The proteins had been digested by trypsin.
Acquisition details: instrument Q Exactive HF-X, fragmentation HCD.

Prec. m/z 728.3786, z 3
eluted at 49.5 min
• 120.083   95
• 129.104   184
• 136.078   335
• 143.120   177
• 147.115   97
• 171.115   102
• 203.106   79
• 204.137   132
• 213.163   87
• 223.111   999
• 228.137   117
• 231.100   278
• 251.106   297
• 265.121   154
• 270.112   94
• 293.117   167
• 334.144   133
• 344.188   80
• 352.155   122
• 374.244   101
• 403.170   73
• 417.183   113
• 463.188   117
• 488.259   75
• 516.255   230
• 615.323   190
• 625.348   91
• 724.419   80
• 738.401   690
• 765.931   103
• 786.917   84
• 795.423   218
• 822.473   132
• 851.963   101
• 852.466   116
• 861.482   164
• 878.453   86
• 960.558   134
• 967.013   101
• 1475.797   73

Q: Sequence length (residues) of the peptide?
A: Its length is 20 residues.

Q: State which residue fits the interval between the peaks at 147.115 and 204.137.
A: The spacing of 57.022 matches glycine (G), whose residue mass is 57.021.

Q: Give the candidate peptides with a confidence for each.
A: {"SYTELNPGDFVVHVNHGIGK": "confident"}

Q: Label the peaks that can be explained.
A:
* 147.115 = y1
* 204.137 = y2
* 374.244 = y4
* 625.348 = y6
* 724.419 = y7
* 861.482 = y8
* 960.558 = y9
* 1475.797 = y14
* 738.401 = y14²⁺
* 795.423 = y15²⁺
* 851.963 = y16²⁺
* 967.013 = y18²⁺
* 251.106 = b2
* 352.155 = b3
* 129.104 = y1-H2O
* 786.917 = y15-NH3²⁺
* 334.144 = b3-H2O
* 463.188 = b4-H2O
* 223.111 = a2
* 143.120 = int(GI-CO)
* 171.115 = int(GI)
* 203.106 = int(TE-CO)
* 228.137 = int(LN)
* 231.100 = int(TE)
* 265.121 = int(YT)
* 270.112 = int(PGD)
* 344.188 = int(TEL)
* 417.183 = int(PGDF)
* 516.255 = int(PGDFV)
* 615.323 = int(PGDFVV)
* 120.083 = Imm-F
* 136.078 = Imm-Y
* 852.466 = y16²⁺ iso1

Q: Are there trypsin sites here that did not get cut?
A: None.

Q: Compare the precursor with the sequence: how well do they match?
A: Calculated m/z 728.3675 implies an error of +15.2 ppm.

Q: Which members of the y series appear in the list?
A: y1, y2, y4, y6, y7, y8, y9, y14, y15, y16 and y18.